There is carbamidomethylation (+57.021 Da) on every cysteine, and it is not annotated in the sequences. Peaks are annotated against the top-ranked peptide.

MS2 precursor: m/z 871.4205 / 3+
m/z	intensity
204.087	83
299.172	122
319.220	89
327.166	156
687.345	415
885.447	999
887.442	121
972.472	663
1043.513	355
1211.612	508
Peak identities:
  687.345 y6
  885.447 y8
  972.472 y9
  1043.513 y10
  1211.612 y12
  327.166 int(TPQ)
Rank 1: AKPAAQSEEETATSPAASPTPQSAER (uncertain, 60%)

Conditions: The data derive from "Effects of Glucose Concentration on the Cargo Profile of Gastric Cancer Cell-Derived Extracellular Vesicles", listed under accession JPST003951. Source organism: Mus musculus. Experimental condition: strain: GAN-KP gastric cancer cells; material: extracellular vesicles from conditioned medium. The digest was prepared with trypsin. What were the spectra measured on? Q Exactive.